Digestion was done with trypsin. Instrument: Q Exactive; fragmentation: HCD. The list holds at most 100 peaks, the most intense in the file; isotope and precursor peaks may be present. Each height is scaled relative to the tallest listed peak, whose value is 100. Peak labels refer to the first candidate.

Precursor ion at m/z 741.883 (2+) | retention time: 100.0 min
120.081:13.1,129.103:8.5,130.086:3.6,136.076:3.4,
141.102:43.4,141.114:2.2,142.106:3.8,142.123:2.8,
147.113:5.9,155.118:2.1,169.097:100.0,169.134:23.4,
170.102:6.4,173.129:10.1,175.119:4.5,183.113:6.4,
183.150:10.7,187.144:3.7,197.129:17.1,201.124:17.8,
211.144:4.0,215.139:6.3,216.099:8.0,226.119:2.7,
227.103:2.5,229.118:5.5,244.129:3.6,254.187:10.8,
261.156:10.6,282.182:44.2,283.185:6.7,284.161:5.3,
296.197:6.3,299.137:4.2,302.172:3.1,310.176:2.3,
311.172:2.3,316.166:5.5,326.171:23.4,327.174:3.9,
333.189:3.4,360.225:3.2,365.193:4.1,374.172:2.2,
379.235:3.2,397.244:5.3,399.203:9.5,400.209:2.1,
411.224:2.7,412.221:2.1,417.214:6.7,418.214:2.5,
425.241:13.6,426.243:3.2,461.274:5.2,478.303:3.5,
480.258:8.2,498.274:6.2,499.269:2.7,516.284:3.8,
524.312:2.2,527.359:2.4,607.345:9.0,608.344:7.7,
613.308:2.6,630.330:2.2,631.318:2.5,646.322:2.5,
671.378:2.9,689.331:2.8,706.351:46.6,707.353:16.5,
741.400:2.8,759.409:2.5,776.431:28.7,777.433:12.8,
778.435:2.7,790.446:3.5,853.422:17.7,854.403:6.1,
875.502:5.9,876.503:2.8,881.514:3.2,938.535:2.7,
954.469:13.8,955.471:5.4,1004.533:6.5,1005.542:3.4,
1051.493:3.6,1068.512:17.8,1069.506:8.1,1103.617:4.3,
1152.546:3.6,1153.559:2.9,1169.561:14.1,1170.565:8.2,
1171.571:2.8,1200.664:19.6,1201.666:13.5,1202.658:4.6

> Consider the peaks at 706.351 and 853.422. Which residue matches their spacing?
The gap amounts to 147.071; the matching residue is phenylalanine (F) at residue mass 147.068.

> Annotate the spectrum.
175.119 is y1; 333.189 is y3; 480.258 is y4; 706.351 is y6; 853.422 is y7; 954.469 is y8; 1068.512 is y9; 1169.561 is y10; 201.124 is b2; 689.331 is y6-NH3; 1051.493 is y9-NH3; 183.113 is b2-H2O; 296.197 is b3-H2O; 397.244 is b4-H2O; 759.409 is b7-H2O; 173.129 is a2; 284.161 is SLT-H2O internal; 302.172 is SLT internal; 374.172 is FPE internal; 120.081 is immonium F; 707.353 is y6+i; 955.471 is y8+i; 1170.565 is y10+i; 1171.571 is y10+2i

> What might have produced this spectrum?
LSLTNTFPEFTGR
Certainty: high
Other contenders: n/a

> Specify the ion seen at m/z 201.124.
Identity of m/z 201.124: b2 - the first 2 residues (LS), charge 1+.